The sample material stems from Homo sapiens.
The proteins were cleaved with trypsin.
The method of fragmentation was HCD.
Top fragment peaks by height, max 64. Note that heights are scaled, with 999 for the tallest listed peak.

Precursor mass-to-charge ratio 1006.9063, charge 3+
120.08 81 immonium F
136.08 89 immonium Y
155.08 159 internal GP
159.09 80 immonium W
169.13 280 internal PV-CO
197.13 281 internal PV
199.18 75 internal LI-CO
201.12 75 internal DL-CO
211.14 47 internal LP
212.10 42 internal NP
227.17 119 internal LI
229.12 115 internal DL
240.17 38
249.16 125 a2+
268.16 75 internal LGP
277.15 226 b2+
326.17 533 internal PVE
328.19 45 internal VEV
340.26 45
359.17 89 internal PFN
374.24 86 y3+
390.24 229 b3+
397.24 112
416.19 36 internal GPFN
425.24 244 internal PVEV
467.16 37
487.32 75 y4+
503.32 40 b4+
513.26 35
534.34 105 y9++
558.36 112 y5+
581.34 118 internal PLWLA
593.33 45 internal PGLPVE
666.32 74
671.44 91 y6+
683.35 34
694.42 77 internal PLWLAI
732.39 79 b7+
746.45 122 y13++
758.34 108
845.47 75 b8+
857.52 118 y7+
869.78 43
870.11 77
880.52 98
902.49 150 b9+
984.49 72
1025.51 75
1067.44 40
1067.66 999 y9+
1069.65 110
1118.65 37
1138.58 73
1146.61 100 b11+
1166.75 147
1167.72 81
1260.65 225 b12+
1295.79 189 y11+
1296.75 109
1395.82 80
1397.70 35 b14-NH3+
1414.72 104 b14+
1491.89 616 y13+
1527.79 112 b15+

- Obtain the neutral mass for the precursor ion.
  Using (m/z − 1.00728) × 3, the mass is 3017.697 Da.

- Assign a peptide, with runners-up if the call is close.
  1. IYLIGGDLGPFNPGLPVEVPLWLAINLK (99%)